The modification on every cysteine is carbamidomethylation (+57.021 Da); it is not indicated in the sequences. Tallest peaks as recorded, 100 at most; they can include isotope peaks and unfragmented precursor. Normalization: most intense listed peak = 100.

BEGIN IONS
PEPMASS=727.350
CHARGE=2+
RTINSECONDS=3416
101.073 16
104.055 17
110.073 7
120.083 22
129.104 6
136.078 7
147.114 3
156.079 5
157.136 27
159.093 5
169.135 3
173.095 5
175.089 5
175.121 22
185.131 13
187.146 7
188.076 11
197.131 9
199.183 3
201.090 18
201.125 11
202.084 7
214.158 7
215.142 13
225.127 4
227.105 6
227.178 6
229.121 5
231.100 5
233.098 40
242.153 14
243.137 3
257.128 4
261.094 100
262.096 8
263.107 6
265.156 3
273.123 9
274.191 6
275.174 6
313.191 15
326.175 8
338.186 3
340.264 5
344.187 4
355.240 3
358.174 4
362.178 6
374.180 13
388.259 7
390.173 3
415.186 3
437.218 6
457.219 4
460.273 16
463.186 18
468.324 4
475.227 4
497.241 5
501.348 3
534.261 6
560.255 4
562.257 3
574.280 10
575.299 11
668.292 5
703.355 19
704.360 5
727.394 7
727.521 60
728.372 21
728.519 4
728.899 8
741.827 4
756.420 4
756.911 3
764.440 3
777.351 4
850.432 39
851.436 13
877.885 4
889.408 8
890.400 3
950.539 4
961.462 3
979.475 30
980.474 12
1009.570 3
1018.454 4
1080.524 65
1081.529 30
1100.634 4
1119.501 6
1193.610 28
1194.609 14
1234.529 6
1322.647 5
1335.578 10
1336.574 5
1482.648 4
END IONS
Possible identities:
- MEITEFQDWVR	secure, 99%
Modified residues: none; Molecular formula: C65H96N16O20S; Calculated mass: 1452.6708 Da; Backbone bonds with an ion: 10 of 10; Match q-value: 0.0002; Taxon: Carnobacterium maltaromaticum; Order not fixed by the main ion series: none
Annotated peaks:
mz,ion
101.073,immonium Q
104.055,immonium M
120.083,immonium F
159.093,immonium W
175.121,y1
187.146,internal IT-CO
197.131,internal IT-H2O
215.142,internal IT
225.127,internal EI-H2O
231.100,internal TE
233.098,a2
243.137,internal EI
261.094,b2
262.096,b2 M+1
274.191,y2
326.175,internal EIT-H2O
344.187,internal EIT
374.180,b3
457.219,b4-H2O
460.273,y3
475.227,b4
575.299,y4
703.355,y5
704.360,y5 M+1
850.432,y6
851.436,y6 M+1
961.462,y7-H2O
979.475,y7
980.474,y7 M+1
1080.524,y8
1081.529,y8 M+1
1193.610,y9
1194.609,y9 M+1
1322.647,y10
Apparently also in the isolation window: AIQLSNAFTDTEWEHFDR (3+, m/z 727.35): b2 185.131, b3 313.191, y3 437.218, y4 574.280, y6 889.408, y7 1018.454, y8 1119.501, y9 1234.529, y10 1335.578, y11 1482.648

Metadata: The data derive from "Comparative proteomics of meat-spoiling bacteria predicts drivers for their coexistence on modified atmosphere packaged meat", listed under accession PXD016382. Conditions of this sample: material: bacterial cells; medium: meat simulation medium; time: exponential growth phase. Protein digestion was performed with trypsin. Acquired on Q Exactive HF-X with HCD.